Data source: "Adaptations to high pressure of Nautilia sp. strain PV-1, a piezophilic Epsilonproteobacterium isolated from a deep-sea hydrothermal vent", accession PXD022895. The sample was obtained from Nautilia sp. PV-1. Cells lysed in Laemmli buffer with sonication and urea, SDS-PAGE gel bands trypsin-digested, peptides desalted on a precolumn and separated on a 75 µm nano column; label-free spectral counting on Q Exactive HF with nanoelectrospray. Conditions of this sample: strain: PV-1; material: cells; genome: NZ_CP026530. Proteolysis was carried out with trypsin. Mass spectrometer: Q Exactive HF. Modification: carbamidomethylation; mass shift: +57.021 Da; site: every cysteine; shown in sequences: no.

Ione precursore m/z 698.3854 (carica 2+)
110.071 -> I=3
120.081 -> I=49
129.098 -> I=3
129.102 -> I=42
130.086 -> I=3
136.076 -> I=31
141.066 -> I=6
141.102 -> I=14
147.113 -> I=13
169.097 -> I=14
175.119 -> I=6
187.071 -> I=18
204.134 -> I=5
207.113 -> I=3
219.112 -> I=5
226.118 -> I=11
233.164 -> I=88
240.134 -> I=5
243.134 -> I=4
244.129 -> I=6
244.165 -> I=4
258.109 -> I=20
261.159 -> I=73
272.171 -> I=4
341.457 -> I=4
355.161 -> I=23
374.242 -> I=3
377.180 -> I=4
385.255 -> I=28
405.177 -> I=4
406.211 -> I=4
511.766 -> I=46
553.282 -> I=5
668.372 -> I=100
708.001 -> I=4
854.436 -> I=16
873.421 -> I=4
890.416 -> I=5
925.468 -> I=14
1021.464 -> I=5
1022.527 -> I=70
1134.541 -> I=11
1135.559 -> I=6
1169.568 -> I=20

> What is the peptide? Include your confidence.
FIIPAADPADLPR 99%

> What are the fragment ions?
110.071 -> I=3 unassigned
120.081 -> I=49 imm(F)
129.098 -> I=3 unassigned
129.102 -> I=42 unassigned
130.086 -> I=3 unassigned
136.076 -> I=31 unassigned
141.066 -> I=6 unassigned
141.102 -> I=14 internal-PA-CO
147.113 -> I=13 unassigned
169.097 -> I=14 internal-PA
175.119 -> I=6 y(1)
187.071 -> I=18 unassigned
204.134 -> I=5 unassigned
207.113 -> I=3 unassigned
219.112 -> I=5 unassigned
226.118 -> I=11 unassigned
233.164 -> I=88 a(2)
240.134 -> I=5 internal-PAA
243.134 -> I=4 unassigned
244.129 -> I=6 unassigned
244.165 -> I=4 unassigned
258.109 -> I=20 unassigned
261.159 -> I=73 b(2)
272.171 -> I=4 y(2)
341.457 -> I=4 unassigned
355.161 -> I=23 internal-PAAD
374.242 -> I=3 b(3)
377.180 -> I=4 unassigned
385.255 -> I=28 y(3)
405.177 -> I=4 unassigned
406.211 -> I=4 unassigned
511.766 -> I=46 y(10)(2+)
553.282 -> I=5 unassigned
668.372 -> I=100 y(6)
708.001 -> I=4 unassigned
854.436 -> I=16 y(8)
873.421 -> I=4 unassigned
890.416 -> I=5 unassigned
925.468 -> I=14 y(9)
1021.464 -> I=5 unassigned
1022.527 -> I=70 y(10)
1134.541 -> I=11 unassigned
1135.559 -> I=6 unassigned
1169.568 -> I=20 unassigned
Likely interfering peptide: ADAFIYDKPYNELFMAGK [z=3] - y(1) 147.113, b(2) 187.071, y(2) 204.134, b(3) 258.109, b(4) 405.177, y(4) 406.211, y(5) 553.282, y(10) 1169.568